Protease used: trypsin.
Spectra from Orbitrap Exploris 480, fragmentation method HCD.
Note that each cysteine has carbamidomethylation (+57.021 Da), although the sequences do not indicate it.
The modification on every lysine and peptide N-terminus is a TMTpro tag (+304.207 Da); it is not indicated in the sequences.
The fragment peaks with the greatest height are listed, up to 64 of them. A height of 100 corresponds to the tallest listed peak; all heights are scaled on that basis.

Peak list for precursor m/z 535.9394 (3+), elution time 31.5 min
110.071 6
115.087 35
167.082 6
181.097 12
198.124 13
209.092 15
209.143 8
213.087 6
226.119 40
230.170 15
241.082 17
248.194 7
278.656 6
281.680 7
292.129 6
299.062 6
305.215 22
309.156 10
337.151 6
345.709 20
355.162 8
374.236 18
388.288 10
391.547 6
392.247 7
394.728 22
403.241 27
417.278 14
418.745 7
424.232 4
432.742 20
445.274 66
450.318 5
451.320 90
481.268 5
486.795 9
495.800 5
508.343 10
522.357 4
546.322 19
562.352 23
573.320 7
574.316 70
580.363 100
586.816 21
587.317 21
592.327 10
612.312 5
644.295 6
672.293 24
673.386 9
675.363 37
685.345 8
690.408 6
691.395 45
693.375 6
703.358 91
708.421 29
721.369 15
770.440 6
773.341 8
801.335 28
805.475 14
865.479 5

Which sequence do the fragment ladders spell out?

The precursor appears at m/z 535.9394 with charge 3+; its neutral mass is 1604.796 Da.

y ladder as read from the C-terminus, with water plus a proton (19.018) as the base:
y1 451.320: +432.302 = K(+304.21)
y2 580.363: +129.043 = E
y3 708.421: +128.058 = Q
y4 805.475: +97.054 = P
Between the last y ion and the whole peptide (MH+): 800.33 = a gap, not read here

b series, N-terminal residue first, counted from a proton (1.007):
b(n) 672.293: +671.286 = a gap, not read here
b(n) 801.335: +129.042 = E

These steps get as far as [671.286]EPQEK, leaving the gaps open.

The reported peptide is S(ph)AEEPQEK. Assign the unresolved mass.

Gap 671.286 -> (tmtpro)-S(ph)AE (671.285)
Peptide mass: 1604.794 Da (calculated).

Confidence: 0.99
Peak assignments:
198.124 int PQ-CO
226.119 int PQ
281.680 y(2)-H2O²⁺
305.215 whole tag
337.151 int EPQ-H2O
345.709 y(3)-H2O²⁺
355.162 int EPQ
394.728 y(4)-NH3²⁺
403.241 y(4)²⁺
445.274 b(2)-H3PO4
451.320 y(1)
562.352 y(2)-H2O
574.316 b(3)-H3PO4
580.363 y(2)
644.295 a(3)
672.293 b(3)
690.408 y(3)-H2O
691.395 y(3)-NH3
703.358 b(4)-H3PO4
708.421 y(3)
773.341 a(4)
801.335 b(4)
805.475 y(4)